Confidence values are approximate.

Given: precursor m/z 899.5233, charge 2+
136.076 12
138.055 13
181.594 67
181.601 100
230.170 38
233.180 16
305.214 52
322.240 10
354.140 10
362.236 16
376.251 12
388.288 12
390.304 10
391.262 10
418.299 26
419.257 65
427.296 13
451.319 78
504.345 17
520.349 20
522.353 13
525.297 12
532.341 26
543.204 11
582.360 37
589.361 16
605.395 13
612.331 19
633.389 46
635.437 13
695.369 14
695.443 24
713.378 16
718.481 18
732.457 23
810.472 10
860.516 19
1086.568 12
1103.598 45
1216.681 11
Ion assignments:
| m/z | ion |
|---|---|
| 451.319 | y1 +K[TMTpro] |
| 582.360 | y2 +M |
| 695.443 | y3 +I |
| 810.472 | y4 +D |
| 419.257 | b1 +[TMTpro]-N |
| 532.341 | b2 +L |
| 633.389 | b3 +T |
| 732.457 | b4 +V |
| 860.516 | b5 +Q |
| 1103.598 | b7 +QD |
| 1216.681 | b8 +I |
| 1086.568 | b7-NH3 |
| 391.262 | a1 |
| 504.345 | a2 |
| 605.395 | a3 |
| 305.214 | tag ion |
Suggested sequence: [TMTpro]-NLTVQQDIMK[TMTpro], confident
Elemental formula: C66[13C]14H138N16[15N]4O23S; Precursor mass error: +0.3 ppm; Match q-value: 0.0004; Source protein: Hydroxyacylglutathione hydrolase, mitochondrial (Hagh, Q99KB8); Organism: Mus musculus; Observed mass: 1797.032 Da; Order taken from the database: none

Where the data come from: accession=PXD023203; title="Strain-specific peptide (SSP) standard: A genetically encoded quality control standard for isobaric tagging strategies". The material is from Mus musculus. The sample: material: liver; mixed channels: liver from 8 mouse strains (129S1/SvImJ, A/J, C57BL/6J, CAST/EiJ, NOD/ShiLtJ, NZO/HlLtJ, PWK/PhJ, WSB/EiJ). Peptides were generated by digestion with trypsin. Instrument: Orbitrap Eclipse, HCD.